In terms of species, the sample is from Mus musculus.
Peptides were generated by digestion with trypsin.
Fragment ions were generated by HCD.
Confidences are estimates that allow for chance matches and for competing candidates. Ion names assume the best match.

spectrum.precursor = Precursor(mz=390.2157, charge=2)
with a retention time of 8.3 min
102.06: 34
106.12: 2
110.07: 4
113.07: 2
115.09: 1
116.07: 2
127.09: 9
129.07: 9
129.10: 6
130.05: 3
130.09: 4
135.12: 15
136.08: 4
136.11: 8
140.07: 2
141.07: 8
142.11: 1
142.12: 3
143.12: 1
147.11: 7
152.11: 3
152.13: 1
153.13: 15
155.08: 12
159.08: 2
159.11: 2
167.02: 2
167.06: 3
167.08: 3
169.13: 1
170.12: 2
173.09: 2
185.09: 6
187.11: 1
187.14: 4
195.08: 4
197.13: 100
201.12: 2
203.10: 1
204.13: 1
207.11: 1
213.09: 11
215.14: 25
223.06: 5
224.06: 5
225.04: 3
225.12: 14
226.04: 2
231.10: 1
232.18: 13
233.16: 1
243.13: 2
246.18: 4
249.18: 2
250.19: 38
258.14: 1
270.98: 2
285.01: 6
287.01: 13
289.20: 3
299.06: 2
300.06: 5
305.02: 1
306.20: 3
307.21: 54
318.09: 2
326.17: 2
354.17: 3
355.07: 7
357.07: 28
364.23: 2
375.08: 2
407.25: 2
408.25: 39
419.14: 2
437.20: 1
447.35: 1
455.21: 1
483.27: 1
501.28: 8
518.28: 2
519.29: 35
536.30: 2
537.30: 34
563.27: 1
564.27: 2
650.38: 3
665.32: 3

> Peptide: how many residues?
Residues: 7.

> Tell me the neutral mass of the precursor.
778.417 Da, where the mass equals 2 times (m/z − 1.00728).

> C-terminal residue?
That is lysine (K).

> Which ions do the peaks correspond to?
{"102.06": "a1", "127.09": "internal GP-CO", "135.12": "y1-H2O", "136.11": "y1-NH3", "141.07": "internal TG-H2O", "153.13": "y1", "155.08": "internal GP", "159.08": "internal TG", "203.10": "internal ET-CO", "213.09": "internal ET-H2O", "215.14": "a2", "225.12": "b2-H2O", "231.10": "internal ET", "232.18": "y2-H2O", "233.16": "y2-NH3", "243.13": "b2", "250.19": "y2", "289.20": "y3-H2O", "307.21": "y3", "354.17": "b3-H2O", "408.25": "y4", "455.21": "b4-H2O", "519.29": "y5-H2O", "537.30": "y5", "650.38": "y6"}

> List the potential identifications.
ELETGPK[Label:13C(6)]
ID confidence: high, 99%
Lower-ranked matches: none

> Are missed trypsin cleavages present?
No, none.

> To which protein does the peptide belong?
Src substrate cortactin (Cttn, Q60598), residues 73 to 79.

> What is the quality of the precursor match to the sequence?
The calculated m/z equals 390.2157; accordingly, the error equals 0.0 ppm.